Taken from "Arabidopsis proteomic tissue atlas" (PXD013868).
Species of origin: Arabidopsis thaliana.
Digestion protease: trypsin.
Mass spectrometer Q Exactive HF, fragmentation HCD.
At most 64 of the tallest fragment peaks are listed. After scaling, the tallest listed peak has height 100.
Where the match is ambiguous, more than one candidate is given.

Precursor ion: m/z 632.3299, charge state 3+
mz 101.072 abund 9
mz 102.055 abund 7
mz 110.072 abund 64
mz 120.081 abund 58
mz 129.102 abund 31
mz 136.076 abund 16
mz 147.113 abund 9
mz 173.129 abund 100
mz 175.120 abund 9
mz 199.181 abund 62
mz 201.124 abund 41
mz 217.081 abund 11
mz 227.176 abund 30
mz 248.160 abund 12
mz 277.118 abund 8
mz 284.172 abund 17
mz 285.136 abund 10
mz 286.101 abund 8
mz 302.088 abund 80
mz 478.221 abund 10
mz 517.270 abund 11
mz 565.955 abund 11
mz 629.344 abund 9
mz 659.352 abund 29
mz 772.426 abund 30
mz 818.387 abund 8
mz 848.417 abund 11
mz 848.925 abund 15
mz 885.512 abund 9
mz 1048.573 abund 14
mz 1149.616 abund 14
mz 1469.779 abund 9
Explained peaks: 147.113 y1 +K, 284.172 y2 +H, 659.352 y5 +DFI, 772.426 y6 +L, 885.512 y7 +I, 1048.573 y8 +Y, 1149.616 y9 +T, 227.176 b2 +LL, 129.102 y1-H2O, 199.181 a2, 217.081 int. DT, 102.055 imm. E, 110.072 imm. H, 120.081 imm. F, 136.076 imm. Y
Proposed sequence: LLDTSSETYILDFIHK
Confidence in the match: 0.99
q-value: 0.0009